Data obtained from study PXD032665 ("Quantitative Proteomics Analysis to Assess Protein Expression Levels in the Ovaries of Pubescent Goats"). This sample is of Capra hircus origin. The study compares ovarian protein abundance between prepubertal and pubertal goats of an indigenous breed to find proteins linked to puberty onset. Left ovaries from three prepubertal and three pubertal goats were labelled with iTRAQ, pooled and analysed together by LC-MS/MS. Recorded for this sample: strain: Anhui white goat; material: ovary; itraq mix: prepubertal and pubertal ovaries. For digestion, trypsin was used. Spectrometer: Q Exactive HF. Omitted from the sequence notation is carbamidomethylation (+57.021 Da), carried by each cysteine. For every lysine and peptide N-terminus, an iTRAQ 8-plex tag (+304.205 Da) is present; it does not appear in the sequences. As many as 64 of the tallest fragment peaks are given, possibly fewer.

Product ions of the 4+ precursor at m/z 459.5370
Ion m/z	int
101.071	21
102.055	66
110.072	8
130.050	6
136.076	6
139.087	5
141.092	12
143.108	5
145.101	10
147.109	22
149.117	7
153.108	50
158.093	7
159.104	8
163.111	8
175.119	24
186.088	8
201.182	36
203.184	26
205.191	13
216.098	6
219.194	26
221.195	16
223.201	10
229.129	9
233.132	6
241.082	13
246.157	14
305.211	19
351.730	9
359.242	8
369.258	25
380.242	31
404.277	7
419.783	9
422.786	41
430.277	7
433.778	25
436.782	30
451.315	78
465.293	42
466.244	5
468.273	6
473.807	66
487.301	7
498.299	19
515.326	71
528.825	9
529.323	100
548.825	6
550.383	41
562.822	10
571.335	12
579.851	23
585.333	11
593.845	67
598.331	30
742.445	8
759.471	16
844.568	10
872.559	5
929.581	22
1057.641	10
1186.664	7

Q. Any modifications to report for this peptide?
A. No, nothing to report.

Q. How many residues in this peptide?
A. Residues: 11.

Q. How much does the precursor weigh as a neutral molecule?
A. 1834.119 Da. Working: subtract the proton mass 1.00728 from the m/z, then multiply by 4.

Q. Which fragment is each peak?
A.
ion	m/z
imm(Q)	101.071
imm(E)	102.055
whole tag	305.211
b(3) 2+	351.730
b(4) 2+	380.242
b(5) 2+	436.782
y(1)	451.315
b(6) 2+	465.293
b(7) 2+	529.323
y(2)	550.383
b(8)-NH3 2+	585.333
b(8) 2+	593.845
b(4)-NH3	742.445
b(4)	759.471
a(5)	844.568
b(5)	872.559
b(6)	929.581
b(7)	1057.641
b(8)	1186.664

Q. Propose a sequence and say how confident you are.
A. RLQGIGQEVVK
Chance of being right: 99%